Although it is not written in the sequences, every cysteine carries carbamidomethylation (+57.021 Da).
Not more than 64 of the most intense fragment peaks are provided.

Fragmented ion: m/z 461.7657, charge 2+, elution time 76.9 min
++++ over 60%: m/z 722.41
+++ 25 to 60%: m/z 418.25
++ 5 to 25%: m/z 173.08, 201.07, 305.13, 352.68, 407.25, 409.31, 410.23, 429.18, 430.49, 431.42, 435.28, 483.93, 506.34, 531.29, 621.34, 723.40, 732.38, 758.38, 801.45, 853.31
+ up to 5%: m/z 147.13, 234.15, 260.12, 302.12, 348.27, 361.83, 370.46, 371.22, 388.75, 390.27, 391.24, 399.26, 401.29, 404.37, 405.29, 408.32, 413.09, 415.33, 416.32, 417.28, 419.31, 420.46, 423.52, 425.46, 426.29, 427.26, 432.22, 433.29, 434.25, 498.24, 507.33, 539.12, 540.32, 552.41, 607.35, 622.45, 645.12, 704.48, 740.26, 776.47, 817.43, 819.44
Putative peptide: SLTDVFLK (99%)
Precursor error: -0.3 ppm
Matched intensity: 64%
Bond coverage: 7 of 7
Protein: Uncharacterized protein (mhp487, Q600G8)
Protein positions: 40-47
Taxon: Mesomycoplasma hyopneumoniae
Neutral mass: 921.517 Da
Peptide ends: one end was not made by the enzyme
Order taken from the database: none
Peaks accounted for: y(1) (147.13), y(2) (260.12), y(3) (407.25), y(4) (506.34), y(5) (621.34), y(6) (722.41), y(7)++ (418.25), b(2) (201.07), b(3) (302.12), b(4) (417.28), b(7) (776.47), y(3)-NH3 (390.27), y(6)-H2O (704.48), y(6)-H2O++ (352.68), y(7)-H2O (817.43), y(7)-H2O++ (409.31), b(4)-H2O (399.26), b(5)-H2O (498.24), b(7)-H2O (758.38), a(2) (173.08), y(3) 13C (408.32), y(4) 13C (507.33), y(5) 13C (622.45), y(6) 13C (723.40)

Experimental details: The study's record names Mesomycoplasma hyopneumoniae 232 and Mycoplasma feriruminatoris. Sample details: strain: 232; material: cells; medium: Hayflick medium without glucose with 0.5% sodium pyruvate; time: 48 h growth. The proteins underwent trypsin digestion. Fragmentation was carried out by CID, with LTQ Orbitrap Velos as the instrument. Fragment tolerance: 0.5 m/z.